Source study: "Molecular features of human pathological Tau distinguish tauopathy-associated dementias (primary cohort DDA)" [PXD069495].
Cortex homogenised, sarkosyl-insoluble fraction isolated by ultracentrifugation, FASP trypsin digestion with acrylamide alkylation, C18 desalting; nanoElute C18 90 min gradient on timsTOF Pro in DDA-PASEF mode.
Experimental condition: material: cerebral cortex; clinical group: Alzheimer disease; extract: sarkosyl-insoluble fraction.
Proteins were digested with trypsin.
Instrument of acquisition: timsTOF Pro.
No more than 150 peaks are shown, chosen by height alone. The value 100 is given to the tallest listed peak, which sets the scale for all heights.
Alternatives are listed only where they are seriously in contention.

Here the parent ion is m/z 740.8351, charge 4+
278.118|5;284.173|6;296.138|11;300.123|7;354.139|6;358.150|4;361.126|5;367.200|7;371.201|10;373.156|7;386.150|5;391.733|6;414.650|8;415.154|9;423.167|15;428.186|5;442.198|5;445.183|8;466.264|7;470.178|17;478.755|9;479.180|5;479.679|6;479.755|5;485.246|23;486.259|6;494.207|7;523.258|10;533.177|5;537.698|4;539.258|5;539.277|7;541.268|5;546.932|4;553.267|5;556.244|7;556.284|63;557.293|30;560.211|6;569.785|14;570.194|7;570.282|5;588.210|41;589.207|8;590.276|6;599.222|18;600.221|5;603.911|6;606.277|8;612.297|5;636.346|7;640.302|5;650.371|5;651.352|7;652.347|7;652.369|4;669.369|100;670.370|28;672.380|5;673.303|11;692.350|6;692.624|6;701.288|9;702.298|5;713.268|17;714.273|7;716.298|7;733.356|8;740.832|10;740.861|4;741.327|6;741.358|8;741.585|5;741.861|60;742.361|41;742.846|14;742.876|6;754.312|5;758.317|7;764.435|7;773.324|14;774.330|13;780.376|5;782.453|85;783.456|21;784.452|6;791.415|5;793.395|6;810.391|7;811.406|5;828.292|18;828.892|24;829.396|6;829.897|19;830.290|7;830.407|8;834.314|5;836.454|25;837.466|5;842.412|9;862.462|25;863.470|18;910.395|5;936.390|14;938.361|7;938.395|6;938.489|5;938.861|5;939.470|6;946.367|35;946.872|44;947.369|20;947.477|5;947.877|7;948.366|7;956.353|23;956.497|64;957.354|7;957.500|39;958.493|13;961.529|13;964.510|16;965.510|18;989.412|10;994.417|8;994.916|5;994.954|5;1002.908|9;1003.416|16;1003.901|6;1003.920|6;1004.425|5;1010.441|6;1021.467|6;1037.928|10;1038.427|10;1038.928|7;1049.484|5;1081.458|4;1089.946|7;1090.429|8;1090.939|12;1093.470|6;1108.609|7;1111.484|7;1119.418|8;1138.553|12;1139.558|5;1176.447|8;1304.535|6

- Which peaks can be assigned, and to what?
  284.173 is y2 +HK, 371.201 is y3 +S, 485.246 is y4 +N, 556.284 is y5 +A, 669.369 is y6 +L, 782.453 is y7 +L, 391.733 is y7 2+, 956.497 is y8 +C[Propionamide], 478.755 is y8 2+, 780.376 is y14 2+, 828.892 is y15 2+ +P, 296.138 is b3 +SHA, 470.178 is b4 +C[Propionamide], 599.222 is b5 +E, 713.268 is b6 +N, 828.292 is b7 +D, 414.650 is b7 2+, 956.353 is b8 +Q, 1119.418 is b9 +Y, 560.211 is b9 2+, 1176.447 is b10 +G, 1304.535 is b11 +K, 701.288 is b12 2+ +P, 758.317 is b14 2+ +GG, 946.367 is b17 2+ +C[Propionamide]SD, 1002.908 is b18 2+ +I, 1089.946 is b19 2+ +C[Propionamide], 539.258 is y5-NH3, 651.352 is y6-H2O, 652.347 is y6-NH3, 764.435 is y7-H2O, 938.489 is y8-H2O, 939.470 is y8-NH3, 742.846 is y13-H2O 2+, 994.417 is b18-NH3 2+, 740.832 is p 4+, 386.150 is internal PGGC[Propionamide], 588.210 is internal PGGC[Propionamide]SD, 557.293 is y5 isotope, 600.221 is b5 isotope, 670.370 is y6 isotope, 714.273 is b6 isotope, 783.456 is y7 isotope, 784.452 is y7 2nd isotope, 829.396 is y15 2+ isotope, 946.872 is b17 2+ isotope, 947.369 is b17 2+ 2nd isotope, 947.877 is b17 2+ 3rd isotope, 957.354 is b8 isotope, 957.500 is y8 isotope, 994.916 is b18-NH3 2+ isotope, 1003.416 is b18 2+ isotope, 1003.920 is b18 2+ 2nd isotope, 1004.425 is b18 2+ 3rd isotope

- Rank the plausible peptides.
  SHAC[Propionamide]ENDQYGKPGGC[Propionamide]SDIC[Propionamide]LLANSHK
Confidence: near certain